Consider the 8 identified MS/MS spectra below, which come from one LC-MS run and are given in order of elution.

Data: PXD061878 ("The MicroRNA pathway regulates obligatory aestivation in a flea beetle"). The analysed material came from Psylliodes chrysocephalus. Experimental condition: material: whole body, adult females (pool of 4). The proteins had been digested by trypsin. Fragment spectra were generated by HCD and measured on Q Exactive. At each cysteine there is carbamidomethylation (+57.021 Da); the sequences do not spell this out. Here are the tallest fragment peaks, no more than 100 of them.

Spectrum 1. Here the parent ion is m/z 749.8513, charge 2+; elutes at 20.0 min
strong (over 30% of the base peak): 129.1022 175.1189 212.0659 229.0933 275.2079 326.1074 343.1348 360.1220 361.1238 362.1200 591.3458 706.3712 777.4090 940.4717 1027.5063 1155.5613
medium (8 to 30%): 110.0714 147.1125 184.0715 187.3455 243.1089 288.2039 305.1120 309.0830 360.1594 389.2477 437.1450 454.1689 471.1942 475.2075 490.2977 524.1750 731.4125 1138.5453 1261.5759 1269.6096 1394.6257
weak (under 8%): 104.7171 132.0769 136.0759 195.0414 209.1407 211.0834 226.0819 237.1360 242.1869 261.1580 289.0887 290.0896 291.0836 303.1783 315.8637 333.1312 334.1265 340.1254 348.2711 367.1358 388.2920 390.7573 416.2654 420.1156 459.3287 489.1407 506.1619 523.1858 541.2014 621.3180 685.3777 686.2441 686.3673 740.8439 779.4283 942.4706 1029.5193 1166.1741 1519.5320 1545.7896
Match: NNNQSYADTTTLR via the M+1 peak (confidence 99%)
Backbone bonds with an ion: 11 of 12
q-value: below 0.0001
Peak identities:
- 136.0759: immonium Y
- 175.1189: y1
- 211.0834: b2-H2O
- 212.0659: b2-NH3
- 229.0933: b2
- 243.1089: internal-NQ
- 288.2039: y2
- 326.1074: b3-NH3
- 343.1348: b3
- 389.2477: y3
- 454.1689: b4-NH3
- 471.1942: b4
- 490.2977: y4
- 541.2014: b5-NH3
- 591.3458: y5
- 706.3712: y6
- 777.4090: y7
- 940.4717: y8
- 1027.5063: y9
- 1138.5453: y10-NH3
- 1155.5613: y10
- 1269.6096: y11

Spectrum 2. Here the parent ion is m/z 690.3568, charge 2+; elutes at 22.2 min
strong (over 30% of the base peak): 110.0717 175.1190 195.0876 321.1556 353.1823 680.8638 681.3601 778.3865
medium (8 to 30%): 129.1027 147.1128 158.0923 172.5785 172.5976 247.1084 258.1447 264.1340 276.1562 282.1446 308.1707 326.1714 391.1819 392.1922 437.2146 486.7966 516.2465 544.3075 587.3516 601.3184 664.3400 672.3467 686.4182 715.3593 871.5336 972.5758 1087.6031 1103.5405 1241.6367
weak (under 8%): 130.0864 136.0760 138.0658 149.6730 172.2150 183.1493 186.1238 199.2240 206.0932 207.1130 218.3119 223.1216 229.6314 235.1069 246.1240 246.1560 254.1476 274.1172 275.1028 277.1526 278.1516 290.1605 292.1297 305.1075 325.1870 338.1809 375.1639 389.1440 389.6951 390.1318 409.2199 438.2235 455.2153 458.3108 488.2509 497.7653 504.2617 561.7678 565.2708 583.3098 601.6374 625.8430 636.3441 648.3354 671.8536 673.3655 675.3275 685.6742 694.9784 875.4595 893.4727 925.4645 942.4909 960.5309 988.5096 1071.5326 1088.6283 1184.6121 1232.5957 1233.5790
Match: HGLEQVNPIDEK via the M+1 peak (confidence 99%)
Backbone bonds with an ion: 11 of 11
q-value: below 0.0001
Peak identities:
- 110.0717: immonium H
- 129.1027: y1-H2O
- 130.0864: y1-NH3
- 147.1128: y1
- 195.0876: b2
- 258.1447: y2-H2O
- 276.1562: y2
- 290.1605: b3-H2O
- 308.1707: b3
- 325.1870: internal-NPI
- 326.1714: internal-PID
- 389.6951: b7++
- 391.1819: y3
- 409.2199: a4
- 437.2146: b4
- 438.2235: b8++
- 455.2153: internal-PIDE
- 504.2617: y4
- 565.2708: b5
- 583.3098: y5-H2O
- 601.3184: y5
- 636.3441: a6
- 664.3400: b6
- 715.3593: y6
- 778.3865: b7
- 925.4645: y8-NH3
- 942.4909: y8
- 960.5309: a9
- 988.5096: b9
- 1071.5326: y9
- 1103.5405: b10
- 1184.6121: y10
- 1232.5957: b11
- 1241.6367: y11

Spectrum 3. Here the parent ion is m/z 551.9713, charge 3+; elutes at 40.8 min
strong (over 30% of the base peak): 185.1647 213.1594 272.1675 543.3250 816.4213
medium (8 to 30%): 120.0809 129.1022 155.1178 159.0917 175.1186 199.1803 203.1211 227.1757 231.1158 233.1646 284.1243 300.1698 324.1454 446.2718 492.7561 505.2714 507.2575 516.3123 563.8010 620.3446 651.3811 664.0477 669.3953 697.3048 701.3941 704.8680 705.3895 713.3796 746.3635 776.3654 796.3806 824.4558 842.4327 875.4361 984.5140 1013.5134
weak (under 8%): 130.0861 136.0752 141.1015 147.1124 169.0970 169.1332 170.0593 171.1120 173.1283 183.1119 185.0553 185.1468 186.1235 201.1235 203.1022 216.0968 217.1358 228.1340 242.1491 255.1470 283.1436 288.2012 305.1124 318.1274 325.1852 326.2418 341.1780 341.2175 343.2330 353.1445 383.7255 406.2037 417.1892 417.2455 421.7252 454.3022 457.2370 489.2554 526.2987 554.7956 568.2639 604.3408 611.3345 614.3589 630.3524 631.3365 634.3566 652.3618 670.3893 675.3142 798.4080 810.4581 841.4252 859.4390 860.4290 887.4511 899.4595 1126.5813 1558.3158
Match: VLLGATNPADSAPGTIR via the M+1 peak (confidence 99%)
Backbone bonds with an ion: 12 of 16
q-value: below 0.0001
Peak identities:
- 175.1186: y1
- 185.1647: a2
- 186.1235: y3-H2O++
- 213.1594: b2
- 242.1491: internal-LGA
- 272.1675: y5++
- 284.1243: internal-PAD
- 288.2012: y2
- 326.2418: b3
- 446.2718: y4
- 454.3022: b5
- 492.7561: y10++
- 526.2987: y5-NH3
- 543.3250: y5
- 614.3589: y6
- 651.3811: b7-H2O
- 652.3618: b7-NH3
- 669.3953: b7
- 701.3941: y7
- 798.4080: y8-H2O
- 816.4213: y8
- 887.4511: y9
- 984.5140: y10

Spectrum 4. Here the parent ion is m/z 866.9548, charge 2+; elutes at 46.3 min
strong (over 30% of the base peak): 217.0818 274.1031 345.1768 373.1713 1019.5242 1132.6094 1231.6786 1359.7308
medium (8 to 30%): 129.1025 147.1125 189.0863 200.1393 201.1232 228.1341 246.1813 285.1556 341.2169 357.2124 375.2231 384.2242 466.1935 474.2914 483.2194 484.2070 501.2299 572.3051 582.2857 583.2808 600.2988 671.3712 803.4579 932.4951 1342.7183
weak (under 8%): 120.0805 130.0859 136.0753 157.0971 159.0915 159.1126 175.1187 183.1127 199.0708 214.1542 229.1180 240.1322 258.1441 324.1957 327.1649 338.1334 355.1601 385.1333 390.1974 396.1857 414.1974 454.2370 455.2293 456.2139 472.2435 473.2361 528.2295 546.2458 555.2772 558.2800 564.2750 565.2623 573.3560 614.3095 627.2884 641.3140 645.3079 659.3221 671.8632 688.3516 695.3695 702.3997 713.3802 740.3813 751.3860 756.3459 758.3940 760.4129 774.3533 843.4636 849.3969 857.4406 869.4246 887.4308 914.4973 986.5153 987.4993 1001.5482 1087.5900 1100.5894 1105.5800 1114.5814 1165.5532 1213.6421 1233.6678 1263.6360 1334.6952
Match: SEGVQVISETEVVEVK via the M+1 peak (confidence 99%)
Backbone bonds with an ion: 14 of 15
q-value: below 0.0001
Peak identities:
- 129.1025: y1-H2O
- 130.0859: y1-NH3
- 147.1125: y1
- 157.0971: internal-GV
- 183.1127: internal-IS-H2O
- 189.0863: a2
- 199.0708: b2-H2O
- 200.1393: internal-VQ-CO
- 201.1232: internal-IS
- 217.0818: b2
- 228.1341: internal-VQ
- 229.1180: internal-EV
- 246.1813: y2
- 274.1031: b3
- 285.1556: internal-GVQ
- 341.2169: internal-QVI
- 345.1768: a4
- 355.1601: b4-H2O
- 357.2124: y3-H2O
- 373.1713: b4
- 375.2231: y3
- 384.2242: internal-GVQV
- 414.1974: internal-EGVQ
- 473.2361: a5
- 474.2914: y4
- 483.2194: b5-H2O
- 484.2070: b5-NH3
- 501.2299: b5
- 572.3051: a6
- 573.3560: y5
- 582.2857: b6-H2O
- 600.2988: b6
- 671.3712: y12-H2O++
- 671.8632: y12-NH3++
- 695.3695: b7-H2O
- 702.3997: y6
- 713.3802: b7
- 803.4579: y7
- 857.4406: precursor-H2O++
- 932.4951: y8
- 1019.5242: y9
- 1132.6094: y10
- 1231.6786: y11
- 1342.7183: y12-NH3
- 1359.7308: y12

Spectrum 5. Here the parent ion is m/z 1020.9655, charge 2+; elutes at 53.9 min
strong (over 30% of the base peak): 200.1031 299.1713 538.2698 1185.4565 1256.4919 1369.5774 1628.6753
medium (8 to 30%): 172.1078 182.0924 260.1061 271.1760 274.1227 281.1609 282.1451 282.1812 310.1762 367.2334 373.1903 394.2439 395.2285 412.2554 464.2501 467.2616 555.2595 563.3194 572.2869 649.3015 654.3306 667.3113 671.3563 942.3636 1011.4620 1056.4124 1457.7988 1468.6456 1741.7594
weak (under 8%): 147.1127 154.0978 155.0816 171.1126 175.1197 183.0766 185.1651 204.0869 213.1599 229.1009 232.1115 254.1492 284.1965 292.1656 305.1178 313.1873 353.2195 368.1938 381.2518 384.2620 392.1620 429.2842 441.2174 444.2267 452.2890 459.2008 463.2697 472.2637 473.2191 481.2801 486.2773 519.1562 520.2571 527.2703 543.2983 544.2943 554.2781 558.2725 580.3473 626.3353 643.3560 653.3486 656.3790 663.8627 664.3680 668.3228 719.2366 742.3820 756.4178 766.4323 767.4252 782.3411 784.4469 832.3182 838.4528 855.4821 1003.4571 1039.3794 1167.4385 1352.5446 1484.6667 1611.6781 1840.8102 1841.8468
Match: QAVLCVLAENCDEPMYK via the M+1 peak (confidence 99%)
Backbone bonds with an ion: 15 of 16
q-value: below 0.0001
Peak identities:
- 147.1127: y1
- 171.1126: internal-AV
- 172.1078: a2
- 182.0924: b2-H2O
- 183.0766: b2-NH3
- 185.1651: internal-VL-CO
- 200.1031: b2
- 213.1599: internal-VL
- 229.1009: internal-PM
- 232.1115: internal-CV-CO
- 260.1061: internal-CV
- 271.1760: a3
- 274.1227: internal-LC
- 281.1609: b3-H2O
- 282.1451: b3-NH3
- 284.1965: internal-AVL
- 292.1656: y2-H2O
- 299.1713: b3
- 310.1762: y2
- 373.1903: internal-VLC
- 384.2620: a4
- 392.1620: internal-PMY
- 394.2439: b4-H2O
- 395.2285: b4-NH3
- 412.2554: b4
- 441.2174: y3
- 444.2267: internal-AVLC
- 486.2773: internal-LCVL
- 520.2571: y4-H2O
- 538.2698: y4
- 544.2943: a5
- 554.2781: b5-H2O
- 555.2595: b5-NH3
- 572.2869: b5
- 643.3560: a6
- 649.3015: y5-H2O
- 653.3486: b6-H2O
- 654.3306: b6-NH3
- 667.3113: y5
- 671.3563: b6
- 766.4323: b7-H2O
- 782.3411: y6
- 838.4528: b8-NH3
- 855.4821: b8
- 942.3636: y7
- 1011.4620: precursor-H2O++
- 1039.3794: y8-NH3
- 1056.4124: y8
- 1167.4385: y9-H2O
- 1185.4565: y9
- 1256.4919: y10
- 1352.5446: y11-NH3
- 1369.5774: y11
- 1468.6456: y12
- 1628.6753: y13
- 1741.7594: y14

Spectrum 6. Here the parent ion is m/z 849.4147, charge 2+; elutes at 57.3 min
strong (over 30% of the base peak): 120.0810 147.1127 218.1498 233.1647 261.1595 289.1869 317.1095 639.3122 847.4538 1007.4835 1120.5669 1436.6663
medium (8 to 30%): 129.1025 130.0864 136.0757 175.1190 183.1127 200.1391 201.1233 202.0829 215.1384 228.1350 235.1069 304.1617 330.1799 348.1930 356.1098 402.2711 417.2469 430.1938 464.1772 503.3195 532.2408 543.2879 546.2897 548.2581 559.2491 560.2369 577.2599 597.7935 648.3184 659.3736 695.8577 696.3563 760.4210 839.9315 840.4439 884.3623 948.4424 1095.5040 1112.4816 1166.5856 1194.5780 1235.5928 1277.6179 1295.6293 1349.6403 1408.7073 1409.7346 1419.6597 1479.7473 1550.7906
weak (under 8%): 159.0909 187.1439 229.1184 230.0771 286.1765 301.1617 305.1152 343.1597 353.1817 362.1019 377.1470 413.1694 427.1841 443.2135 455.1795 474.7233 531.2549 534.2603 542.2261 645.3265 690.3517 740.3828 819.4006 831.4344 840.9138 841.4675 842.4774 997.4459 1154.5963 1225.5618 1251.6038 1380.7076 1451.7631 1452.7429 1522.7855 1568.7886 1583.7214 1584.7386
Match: IFSNDLCSTLELER via the M+1 peak (confidence 99%)
Backbone bonds with an ion: 13 of 13
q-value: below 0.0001
Peak identities:
- 120.0810: immonium F
- 175.1190: y1
- 187.1439: internal-TL-CO
- 201.1233: internal-DL-CO
- 202.0829: internal-SN
- 215.1384: internal-TL
- 229.1184: internal-DL
- 230.0771: internal-ND
- 233.1647: a2
- 235.1069: internal-FS
- 261.1595: b2
- 304.1617: y2
- 317.1095: internal-SND
- 330.1799: b3-H2O
- 343.1597: internal-NDL
- 348.1930: b3
- 417.2469: y3
- 430.1938: internal-SNDL
- 464.1772: internal-FSND
- 546.2897: y4
- 559.2491: b5-H2O
- 560.2369: b5-NH3
- 577.2599: b5
- 659.3736: y5
- 690.3517: b6
- 760.4210: y6
- 847.4538: y7
- 1007.4835: y8
- 1120.5669: y9
- 1235.5928: y10
- 1349.6403: y11
- 1436.6663: y12
- 1583.7214: y13

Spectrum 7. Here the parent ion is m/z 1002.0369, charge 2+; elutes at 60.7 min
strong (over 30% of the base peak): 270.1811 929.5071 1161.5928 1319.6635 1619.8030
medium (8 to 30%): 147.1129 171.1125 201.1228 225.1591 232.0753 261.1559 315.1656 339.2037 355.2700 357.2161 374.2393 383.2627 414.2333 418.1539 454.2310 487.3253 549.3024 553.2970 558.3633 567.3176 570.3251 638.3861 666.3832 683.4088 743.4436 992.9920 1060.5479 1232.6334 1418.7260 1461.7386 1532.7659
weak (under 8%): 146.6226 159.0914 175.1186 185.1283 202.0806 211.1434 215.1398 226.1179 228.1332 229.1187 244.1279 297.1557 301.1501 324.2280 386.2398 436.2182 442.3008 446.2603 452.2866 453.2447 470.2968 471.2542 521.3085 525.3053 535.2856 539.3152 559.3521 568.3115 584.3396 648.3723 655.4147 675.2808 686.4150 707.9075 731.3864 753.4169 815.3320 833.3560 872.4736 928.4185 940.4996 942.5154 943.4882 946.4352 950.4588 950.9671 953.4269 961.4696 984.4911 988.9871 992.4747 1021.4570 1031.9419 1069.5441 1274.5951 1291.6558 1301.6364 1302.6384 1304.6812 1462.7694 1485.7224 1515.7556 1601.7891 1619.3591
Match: LGVISNVSATMGEGQALLNK via the M+1 peak (confidence 99%)
Backbone bonds with an ion: 18 of 19
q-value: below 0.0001
Peak identities:
- 147.1129: y1
- 171.1125: b2
- 185.1283: internal-AL
- 201.1228: internal-IS
- 202.0806: internal-SN
- 228.1332: internal-LN
- 244.1279: y2-NH3
- 261.1559: y2
- 270.1811: b3
- 297.1557: internal-ISN-H2O
- 301.1501: internal-SNV
- 315.1656: internal-ISN
- 355.2700: a4
- 357.2161: y3-NH3
- 374.2393: y3
- 383.2627: b4
- 414.2333: internal-VISN
- 442.3008: a5
- 452.2866: b5-H2O
- 470.2968: b5
- 487.3253: y4
- 558.3633: y5
- 567.3176: b6-NH3
- 584.3396: b6
- 655.4147: a7
- 666.3832: b7-NH3
- 683.4088: b7
- 686.4150: y6
- 743.4436: y7
- 753.4169: b8-NH3
- 872.4736: y8
- 929.5071: y9
- 942.5154: b10
- 1060.5479: y10
- 1161.5928: y11
- 1232.6334: y12
- 1301.6364: y13-H2O
- 1302.6384: y13-NH3
- 1319.6635: y13
- 1418.7260: y14
- 1515.7556: b16
- 1532.7659: y15
- 1601.7891: y16-H2O
- 1619.8030: y16

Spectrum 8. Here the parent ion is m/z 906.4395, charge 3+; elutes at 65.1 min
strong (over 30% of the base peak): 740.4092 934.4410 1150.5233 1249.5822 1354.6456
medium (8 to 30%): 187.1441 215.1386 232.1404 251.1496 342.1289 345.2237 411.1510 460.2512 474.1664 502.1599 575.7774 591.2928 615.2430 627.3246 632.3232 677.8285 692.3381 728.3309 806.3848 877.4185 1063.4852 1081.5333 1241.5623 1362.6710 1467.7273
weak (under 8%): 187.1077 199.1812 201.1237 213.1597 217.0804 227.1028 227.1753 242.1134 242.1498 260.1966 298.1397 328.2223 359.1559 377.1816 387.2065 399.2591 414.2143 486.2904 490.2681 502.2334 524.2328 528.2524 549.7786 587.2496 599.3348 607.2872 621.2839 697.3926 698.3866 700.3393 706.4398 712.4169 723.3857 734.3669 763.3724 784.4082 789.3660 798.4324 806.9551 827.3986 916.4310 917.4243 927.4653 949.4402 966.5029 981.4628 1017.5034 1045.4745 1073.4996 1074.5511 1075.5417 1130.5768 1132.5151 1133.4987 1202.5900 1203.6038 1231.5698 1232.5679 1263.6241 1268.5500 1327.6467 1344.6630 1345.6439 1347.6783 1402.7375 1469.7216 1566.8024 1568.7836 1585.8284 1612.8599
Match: HLYNVLPEDCIIVSEGANTMDIGR via the M+1 peak (confidence 99%)
Backbone bonds with an ion: 20 of 23
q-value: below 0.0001
Peak identities:
- 187.1077: internal-VS
- 199.1812: internal-II-CO
- 213.1597: internal-VL
- 217.0804: internal-SE
- 227.1028: internal-PE
- 227.1753: internal-II
- 232.1404: y2
- 251.1496: b2
- 342.1289: internal-PED
- 345.2237: y3
- 377.1816: internal-YNV
- 387.2065: internal-CII
- 414.2143: b3
- 460.2512: y4
- 490.2681: internal-LYNV
- 502.1599: internal-PEDC
- 502.2334: internal-DCII
- 528.2524: b4
- 591.2928: y5
- 615.2430: internal-PEDCI
- 621.2839: b10++
- 627.3246: b5
- 677.8285: b11++
- 692.3381: y6
- 712.4169: a6
- 723.3857: b6-NH3
- 728.3309: internal-PEDCII
- 734.3669: b12++
- 740.4092: b6
- 806.3848: y7
- 877.4185: y8
- 916.4310: y9-H2O
- 917.4243: y9-NH3
- 934.4410: y9
- 966.5029: b8
- 1045.4745: y10-H2O
- 1063.4852: y10
- 1081.5333: b9
- 1132.5151: y11-H2O
- 1133.4987: y11-NH3
- 1150.5233: y11
- 1231.5698: y12-H2O
- 1232.5679: y12-NH3
- 1241.5623: b10
- 1249.5822: y12
- 1344.6630: y13-H2O
- 1345.6439: y13-NH3
- 1354.6456: b11
- 1362.6710: y13
- 1467.7273: b12
- 1566.8024: b13